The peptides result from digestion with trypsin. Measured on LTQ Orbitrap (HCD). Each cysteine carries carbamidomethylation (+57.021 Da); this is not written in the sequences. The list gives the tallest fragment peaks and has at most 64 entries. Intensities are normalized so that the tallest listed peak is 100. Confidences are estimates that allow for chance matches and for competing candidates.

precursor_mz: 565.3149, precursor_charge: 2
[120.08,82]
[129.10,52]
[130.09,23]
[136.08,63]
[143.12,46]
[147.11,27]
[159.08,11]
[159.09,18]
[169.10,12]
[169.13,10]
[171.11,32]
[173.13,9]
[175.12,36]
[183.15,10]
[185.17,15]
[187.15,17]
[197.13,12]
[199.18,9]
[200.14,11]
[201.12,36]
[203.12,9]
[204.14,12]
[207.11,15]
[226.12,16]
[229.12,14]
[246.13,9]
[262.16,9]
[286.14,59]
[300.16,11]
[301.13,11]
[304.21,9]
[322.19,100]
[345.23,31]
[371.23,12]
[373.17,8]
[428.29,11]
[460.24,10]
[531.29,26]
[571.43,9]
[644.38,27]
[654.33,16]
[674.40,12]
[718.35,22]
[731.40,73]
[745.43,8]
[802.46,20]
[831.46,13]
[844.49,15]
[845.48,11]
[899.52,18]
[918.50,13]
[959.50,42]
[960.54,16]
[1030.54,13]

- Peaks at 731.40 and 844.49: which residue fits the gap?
  The residue mass of leucine or isoleucine (L/I) is 113.08, which matches the gap of 113.09.

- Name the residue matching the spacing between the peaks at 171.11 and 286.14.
  A gap of 115.03 fits aspartate (D), residue mass 115.03.

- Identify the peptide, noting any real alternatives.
  VADISLADLGR
Est. probability: 0.99

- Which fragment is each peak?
  y1 175.12 | y3 345.23 | y5 531.29 | y6 644.38 | y7 731.40 | y8 844.49 | y10 1030.54 | b2 171.11 | b3 286.14 | a2 143.12 | int ADI 300.16

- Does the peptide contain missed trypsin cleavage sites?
  No missed cleavages.

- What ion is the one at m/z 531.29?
  m/z 531.29 is due to y5, that is, the last 5 residues (ADLGR), charge 1+.